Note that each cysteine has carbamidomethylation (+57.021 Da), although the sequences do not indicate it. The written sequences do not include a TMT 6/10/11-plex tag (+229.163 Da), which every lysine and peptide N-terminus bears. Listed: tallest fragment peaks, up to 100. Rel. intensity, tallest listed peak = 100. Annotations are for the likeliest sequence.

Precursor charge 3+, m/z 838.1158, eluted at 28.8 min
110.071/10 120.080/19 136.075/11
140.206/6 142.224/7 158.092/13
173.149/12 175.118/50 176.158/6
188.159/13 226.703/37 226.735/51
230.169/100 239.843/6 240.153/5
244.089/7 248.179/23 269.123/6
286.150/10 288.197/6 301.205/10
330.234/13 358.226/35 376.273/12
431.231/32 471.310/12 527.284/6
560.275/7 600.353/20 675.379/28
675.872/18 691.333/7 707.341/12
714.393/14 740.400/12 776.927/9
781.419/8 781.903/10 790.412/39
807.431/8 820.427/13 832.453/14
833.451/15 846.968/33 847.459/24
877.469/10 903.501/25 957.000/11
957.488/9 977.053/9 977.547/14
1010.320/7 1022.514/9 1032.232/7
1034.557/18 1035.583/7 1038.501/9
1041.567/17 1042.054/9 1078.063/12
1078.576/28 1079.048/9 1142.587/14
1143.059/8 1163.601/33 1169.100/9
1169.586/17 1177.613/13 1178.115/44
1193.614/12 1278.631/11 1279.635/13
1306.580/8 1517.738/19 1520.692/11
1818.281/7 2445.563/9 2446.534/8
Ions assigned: 175.118 y1, 431.231 y3, 560.275 y4, 707.341 y5, 820.427 y6, 1034.557 y8, 1163.601 y9, 1278.631 y10, 957.000 y13^2+, 1078.063 y15^2+, 358.226 b1, 471.310 b2, 600.353 b3, 714.393 b4, 877.469 b5, 675.379 b7^2+, 790.412 b9^2+, 846.968 b10^2+, 903.501 b11^2+, 977.053 b12^2+, 1041.567 b13^2+, 158.092 y1-NH3, 286.150 y2-NH3, 781.419 b9-H2O^2+, 781.903 b9-NH3^2+, 330.234 a1, 832.453 prec-NH3^3+, 244.089 internal-EN, 120.080 Imm-F, 136.075 Imm-Y, 230.169 cleaved tag, 675.872 b7^2+ isotope, 847.459 b10^2+ isotope, 957.488 y13^2+ isotope, 977.547 b12^2+ isotope, 1042.054 b13^2+ isotope, 1078.576 y15^2+ isotope, 1279.635 y10 isotope
Top candidate: QLENYKN[+0.9840]ETILFEQQR
Estimated confidence: 0.99
Molecular formula: C106[13C]8H180N26[15N]2O35
Calculated mass: 2511.3375 Da
Intensity explained: 61%
Backbone bonds with an ion: 14 of 15
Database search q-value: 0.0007
Protein match: ATP synthase subunit b, chloroplastic (atpF, P56759)
Position in protein: 120-135
Precursor neutral mass: 2511.326 Da
Order not fixed by the main ion series: none

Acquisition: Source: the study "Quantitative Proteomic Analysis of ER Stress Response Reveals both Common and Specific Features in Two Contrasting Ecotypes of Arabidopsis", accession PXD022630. Material from Arabidopsis thaliana was analysed. Sample conditions: material: whole seedlings. Proteolysis was carried out with trypsin. Instrument and fragmentation method: Q Exactive, HCD.